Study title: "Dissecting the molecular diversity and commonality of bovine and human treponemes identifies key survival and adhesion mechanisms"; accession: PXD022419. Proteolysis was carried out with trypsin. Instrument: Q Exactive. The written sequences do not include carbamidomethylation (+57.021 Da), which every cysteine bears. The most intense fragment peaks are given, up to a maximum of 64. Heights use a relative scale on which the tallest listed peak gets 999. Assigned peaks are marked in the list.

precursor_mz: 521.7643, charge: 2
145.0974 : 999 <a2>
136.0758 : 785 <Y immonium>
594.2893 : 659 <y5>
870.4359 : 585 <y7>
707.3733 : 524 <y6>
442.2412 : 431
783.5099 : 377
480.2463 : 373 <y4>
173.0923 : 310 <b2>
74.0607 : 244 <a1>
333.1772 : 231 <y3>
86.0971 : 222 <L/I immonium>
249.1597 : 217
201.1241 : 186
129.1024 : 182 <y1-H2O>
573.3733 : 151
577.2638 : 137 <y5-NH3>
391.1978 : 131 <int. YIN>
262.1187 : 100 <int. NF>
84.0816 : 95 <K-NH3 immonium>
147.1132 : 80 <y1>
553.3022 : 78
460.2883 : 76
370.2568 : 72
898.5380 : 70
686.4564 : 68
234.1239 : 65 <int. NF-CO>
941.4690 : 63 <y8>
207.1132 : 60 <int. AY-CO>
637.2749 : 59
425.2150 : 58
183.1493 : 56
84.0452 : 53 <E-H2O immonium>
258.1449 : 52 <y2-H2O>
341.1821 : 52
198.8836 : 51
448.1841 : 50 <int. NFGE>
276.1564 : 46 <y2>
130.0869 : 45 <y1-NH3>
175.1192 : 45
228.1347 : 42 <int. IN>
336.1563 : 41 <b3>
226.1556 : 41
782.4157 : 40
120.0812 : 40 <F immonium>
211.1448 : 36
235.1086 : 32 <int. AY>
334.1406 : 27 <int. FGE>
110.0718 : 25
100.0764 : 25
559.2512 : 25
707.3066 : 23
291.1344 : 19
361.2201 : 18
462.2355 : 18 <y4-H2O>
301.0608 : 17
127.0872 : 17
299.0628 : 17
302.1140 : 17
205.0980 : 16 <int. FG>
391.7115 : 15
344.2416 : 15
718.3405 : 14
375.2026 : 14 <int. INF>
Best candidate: TAYINFGEK - secure, 99%
Calculated mass: 1041.5131 Da
Precursor mass error: +0.9 ppm
Intensity explained: 72%
Cleavages seen: 8 of 8
Neutral mass: 1041.514 Da
Order not fixed by the main ion series: none
Apparently also in the isolation window: RLGDPKDPLLVSVR (3+, m/z 522.31): y1 175.1192, y3 361.2201, b4 442.2412, y4 460.2883, y5 573.3733, y6 686.4564, b7 782.4157, y7 783.5099, y8 898.5380